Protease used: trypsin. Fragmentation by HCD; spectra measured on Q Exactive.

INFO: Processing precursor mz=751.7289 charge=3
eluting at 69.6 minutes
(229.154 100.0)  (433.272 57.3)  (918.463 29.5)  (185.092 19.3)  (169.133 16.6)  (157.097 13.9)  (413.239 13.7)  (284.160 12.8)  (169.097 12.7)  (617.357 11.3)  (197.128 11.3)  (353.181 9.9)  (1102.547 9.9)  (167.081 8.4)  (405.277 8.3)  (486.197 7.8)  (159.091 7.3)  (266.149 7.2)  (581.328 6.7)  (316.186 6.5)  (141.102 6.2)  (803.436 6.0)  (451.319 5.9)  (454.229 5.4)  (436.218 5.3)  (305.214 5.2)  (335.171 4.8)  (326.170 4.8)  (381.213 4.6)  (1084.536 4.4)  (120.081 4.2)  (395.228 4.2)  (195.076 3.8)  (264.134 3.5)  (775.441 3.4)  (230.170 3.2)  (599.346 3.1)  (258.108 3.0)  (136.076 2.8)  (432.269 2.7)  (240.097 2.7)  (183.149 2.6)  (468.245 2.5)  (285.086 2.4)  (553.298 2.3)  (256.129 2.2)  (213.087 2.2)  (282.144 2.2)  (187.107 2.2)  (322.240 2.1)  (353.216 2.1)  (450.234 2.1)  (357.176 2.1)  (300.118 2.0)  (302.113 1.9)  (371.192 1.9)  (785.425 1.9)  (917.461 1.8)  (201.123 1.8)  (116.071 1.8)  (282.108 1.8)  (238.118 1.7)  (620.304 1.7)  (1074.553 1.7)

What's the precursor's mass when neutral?
2252.165 Da, where the mass equals 3 times (m/z − 1.00728).

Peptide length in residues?
Residues: 19.

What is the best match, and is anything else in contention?
[+304.2071]-QPSWDPSPVSSTVPAPSPL
Estimated confidence: secure

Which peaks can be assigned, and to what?
141.102 → int(PA-CO)
157.097 → int(PS-CO)
159.091 → imm. W
167.081 → int(PS-H2O)
169.097 → int(PA)
169.133 → int(PV-CO)
185.092 → int(PS)
187.107 → int(VS)
197.128 → int(PV)
201.123 → int(TV)
213.087 → int(DP)
229.154 → y2
238.118 → int(APS-H2O)
256.129 → int(APS)
264.134 → int(PSP-H2O)
266.149 → int(PAP)
282.108 → int(DPS-H2O)
282.144 → int(PSP)
284.160 → int(SPV)
300.118 → int(DPS)
302.113 → int(WD)
305.214 → intact tag
316.186 → y3
353.181 → int(PAPS)
371.192 → int(SPVS)
381.213 → int(PSPV)
395.228 → y4-H2O
405.277 → a1
413.239 → y4
433.272 → b1
450.234 → int(PAPSP)
468.245 → int(PSPVS)
486.197 → int(PSWD)
581.328 → y6
599.346 → b3-H2O
617.357 → b3
775.441 → a4
785.425 → b4-H2O
803.436 → b4
918.463 → b5
1074.553 → a7
1084.536 → b7-H2O
1102.547 → b7

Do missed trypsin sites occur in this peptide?
It has none.